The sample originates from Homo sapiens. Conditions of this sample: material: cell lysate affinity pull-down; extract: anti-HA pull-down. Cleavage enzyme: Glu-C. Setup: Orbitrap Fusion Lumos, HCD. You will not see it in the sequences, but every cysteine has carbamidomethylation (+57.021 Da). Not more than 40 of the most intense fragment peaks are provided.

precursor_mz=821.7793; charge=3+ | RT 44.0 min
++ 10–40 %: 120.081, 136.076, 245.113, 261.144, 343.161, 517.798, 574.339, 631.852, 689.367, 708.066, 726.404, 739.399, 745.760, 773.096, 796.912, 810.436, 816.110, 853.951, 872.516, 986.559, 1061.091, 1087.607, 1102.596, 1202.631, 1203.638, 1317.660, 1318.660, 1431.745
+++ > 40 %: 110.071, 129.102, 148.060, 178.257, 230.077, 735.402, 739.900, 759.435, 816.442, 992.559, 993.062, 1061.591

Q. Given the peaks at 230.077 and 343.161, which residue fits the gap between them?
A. Gap 113.084: leucine or isoleucine (L/I), residue mass 113.084.

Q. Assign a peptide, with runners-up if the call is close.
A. NDIHGLRKVIDDTNITRLQLE (99%)

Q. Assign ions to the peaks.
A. y1 +E 148.060, y2 +L 261.144, y6 759.435, y7 +I 872.516, y8 +N 986.559, y9 +T 1087.607, y10 +D 1202.631, y11 +D 1317.660, y17++ 992.559, y18++ +H 1061.091, b2 +ND 230.077, b3 +I 343.161, precursor-NH3+++ 816.110, imm(H) 110.071, precursor-NH3+++ isotope 816.442, y17++ isotope 993.062, y10 isotope 1203.638, y11 isotope 1318.660